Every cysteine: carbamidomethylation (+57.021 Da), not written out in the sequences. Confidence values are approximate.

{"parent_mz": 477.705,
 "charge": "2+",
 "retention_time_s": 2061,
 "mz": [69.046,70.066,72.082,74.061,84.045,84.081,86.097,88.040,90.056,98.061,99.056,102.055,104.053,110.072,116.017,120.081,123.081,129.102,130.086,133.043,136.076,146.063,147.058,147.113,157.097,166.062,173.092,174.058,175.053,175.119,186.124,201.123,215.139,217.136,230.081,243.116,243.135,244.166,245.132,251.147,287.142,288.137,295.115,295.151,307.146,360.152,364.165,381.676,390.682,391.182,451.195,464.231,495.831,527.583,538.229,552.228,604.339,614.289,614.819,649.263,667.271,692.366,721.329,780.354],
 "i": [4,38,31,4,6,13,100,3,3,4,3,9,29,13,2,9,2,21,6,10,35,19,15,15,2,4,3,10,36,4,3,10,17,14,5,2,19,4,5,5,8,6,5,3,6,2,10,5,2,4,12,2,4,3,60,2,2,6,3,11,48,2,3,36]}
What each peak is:
- 147.113: y1 +K
- 307.146: y2 +C
- 364.165: y3 +G
- 451.195: y4 +S
- 538.229: y5 +S
- 667.271: y6 +E
- 780.354: y7 +L
- 390.682: y7²⁺
- 175.053: b1 +[Carbamyl]-M
- 288.137: b2 +L
- 129.102: y1-H2O
- 130.086: y1-NH3
- 649.263: y6-H2O
- 381.676: y7-H2O²⁺
- 147.058: a1
- 215.139: int(LE-CO)
- 243.135: int(LE)
- 84.045: E-H2O immonium
- 84.081: K-NH3 immonium
- 86.097: L/I immonium
- 102.055: E immonium
- 104.053: M immonium
- 133.043: C(cam) immonium
Sequence: [Carbamyl]-MLESSGCK (confidence 99%)
Modifications: carbamylation on the N-terminus | Formula: C36H63N11O15S2 | Calculated mass: 953.3947 Da | Bonds covered: 7 of 7 | Source protein: Pleckstrin homology-like domain family A member 1 (PHLDA1, Q8WV24) | Organism: Homo sapiens | Neutral mass: 953.395 Da

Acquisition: The sample was obtained from Homo sapiens. Sample details: strain: U2OS; extract: His10-SUMO-2 conjugate purification (denaturing). Enzymatic digestion was performed using trypsin. The experiment used HCD for fragmentation.